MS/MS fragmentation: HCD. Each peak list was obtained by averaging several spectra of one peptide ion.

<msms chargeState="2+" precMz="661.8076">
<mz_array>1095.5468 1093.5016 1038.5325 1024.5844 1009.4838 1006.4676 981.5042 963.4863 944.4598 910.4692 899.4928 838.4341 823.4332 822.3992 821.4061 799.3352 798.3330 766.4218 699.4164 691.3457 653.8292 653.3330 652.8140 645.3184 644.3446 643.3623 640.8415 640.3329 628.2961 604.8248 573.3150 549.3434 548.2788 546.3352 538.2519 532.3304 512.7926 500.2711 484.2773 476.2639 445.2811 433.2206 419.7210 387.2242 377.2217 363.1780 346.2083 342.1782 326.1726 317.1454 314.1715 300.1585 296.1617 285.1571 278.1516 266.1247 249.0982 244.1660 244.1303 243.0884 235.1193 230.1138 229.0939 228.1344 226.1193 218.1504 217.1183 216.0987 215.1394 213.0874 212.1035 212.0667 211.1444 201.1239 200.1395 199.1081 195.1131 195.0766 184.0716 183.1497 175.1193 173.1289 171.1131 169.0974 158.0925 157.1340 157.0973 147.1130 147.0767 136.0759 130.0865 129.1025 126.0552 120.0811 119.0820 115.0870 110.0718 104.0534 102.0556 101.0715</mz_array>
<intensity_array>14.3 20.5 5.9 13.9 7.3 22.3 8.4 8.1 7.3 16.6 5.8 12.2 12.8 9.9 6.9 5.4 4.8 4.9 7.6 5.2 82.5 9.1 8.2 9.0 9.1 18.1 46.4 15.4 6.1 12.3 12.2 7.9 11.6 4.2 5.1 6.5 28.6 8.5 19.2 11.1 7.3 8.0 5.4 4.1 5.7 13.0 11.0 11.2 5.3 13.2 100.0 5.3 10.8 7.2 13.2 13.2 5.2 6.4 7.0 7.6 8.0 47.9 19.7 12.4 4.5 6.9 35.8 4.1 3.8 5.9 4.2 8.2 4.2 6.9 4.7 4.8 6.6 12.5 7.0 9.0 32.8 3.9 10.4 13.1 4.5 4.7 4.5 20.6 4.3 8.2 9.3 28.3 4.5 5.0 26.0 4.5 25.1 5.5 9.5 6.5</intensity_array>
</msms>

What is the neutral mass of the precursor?
Neutral mass: 1321.601 Da; formula: (m/z − 1.00728) × 2.

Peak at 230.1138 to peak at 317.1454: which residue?
For a gap of 87.0316, the match is serine (S), with residue mass 87.0320.

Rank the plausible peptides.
{"TQSPSMNEAVMK": "99%"}

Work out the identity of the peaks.
101.07	Imm-Q
102.06	Imm-E
104.05	Imm-M
129.10	y1-H2O
130.09	y1-NH3
147.11	y1
212.10	b2-H2O
213.09	b2-NH3
230.11	b2
278.15	y2
317.15	b3
377.22	y3
538.25	y10-H2O²⁺
691.35	y6
1006.47	y9
1093.50	y10

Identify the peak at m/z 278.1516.
At m/z 278.1516 the ion is y2, which denotes the last 2 residues (MK), charge 1+.

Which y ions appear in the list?
y1, y2, y3, y6, y9 and y10.

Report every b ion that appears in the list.
b2 and b3.